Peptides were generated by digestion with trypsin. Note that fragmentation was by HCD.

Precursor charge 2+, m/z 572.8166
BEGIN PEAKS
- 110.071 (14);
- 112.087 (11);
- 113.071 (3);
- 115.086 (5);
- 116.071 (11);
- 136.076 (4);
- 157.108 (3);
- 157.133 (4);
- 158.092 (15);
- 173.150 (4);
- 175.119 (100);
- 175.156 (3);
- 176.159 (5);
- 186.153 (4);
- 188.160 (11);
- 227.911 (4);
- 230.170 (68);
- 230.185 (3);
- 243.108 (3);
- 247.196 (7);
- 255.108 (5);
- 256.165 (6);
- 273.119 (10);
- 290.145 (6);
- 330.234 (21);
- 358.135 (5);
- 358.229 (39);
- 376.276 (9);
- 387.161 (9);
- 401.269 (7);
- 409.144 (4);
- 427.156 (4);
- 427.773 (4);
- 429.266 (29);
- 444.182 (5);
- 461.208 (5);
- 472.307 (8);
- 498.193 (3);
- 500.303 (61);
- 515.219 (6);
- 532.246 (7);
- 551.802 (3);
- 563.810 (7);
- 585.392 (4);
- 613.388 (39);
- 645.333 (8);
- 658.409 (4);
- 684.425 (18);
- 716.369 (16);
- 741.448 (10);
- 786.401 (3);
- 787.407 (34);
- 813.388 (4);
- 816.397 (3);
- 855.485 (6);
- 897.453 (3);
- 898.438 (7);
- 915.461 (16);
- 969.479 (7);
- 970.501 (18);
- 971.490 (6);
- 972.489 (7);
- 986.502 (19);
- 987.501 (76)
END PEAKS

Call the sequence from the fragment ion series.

The precursor appears at m/z 572.8166 with charge 2+; its neutral mass is 1143.619 Da.

y ions in order from the C-terminus, measured from water plus a proton (19.018):
y1 175.119: +156.101 = R
y2 290.145: +115.026 = D
y4 461.208: +171.063 = maybe G + N; order not shown
y5 532.246: +71.038 = A
y6 645.333: +113.087 = L/I
y7 716.369: +71.036 = A
y8 787.407: +71.038 = A
How far from the last y ion to MH+? 357.22 = Q with the terminal +229.16

b ladder from the N-terminus, baseline proton = 1.007:
b1 358.229: +357.222 = Q with the terminal +229.16
b2 429.266: +71.037 = A
b3 500.303: +71.037 = A
b4 613.388: +113.085 = L/I
b5 684.425: +71.037 = A
b6 741.448: +57.023 = G
b7 855.485: +114.037 = N
Remaining mass between the last b ion and MH+ - H2O: 271.13 = maybe D + R; order not shown

[+229.1629]-QAALAGNDR is the matched peptide, and its calculated mass is 1143.620 Da. The ladders do not distinguish L from I.

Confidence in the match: very high
Explained peaks: y1 175.119; intact tag 230.170; b3 500.303; b4 613.388; b1 358.229; y8 787.407; b2 429.266; a1 330.234; b5 684.425; y7 716.369; y1-NH3 158.092; immonium R-NH3 112.087; b6 741.448; y2-NH3 273.119; y3-NH3 387.161; y6 645.333; a3 472.307; p-H2O++ 563.810; y5 532.246; a2 401.269; y2 290.145; y5-NH3 515.219; AAL internal 256.165; b7 855.485; AGND internal 358.135; y4 461.208; y4-NH3 444.182; a4 585.392; AGN internal 243.108; y1-H2O 157.108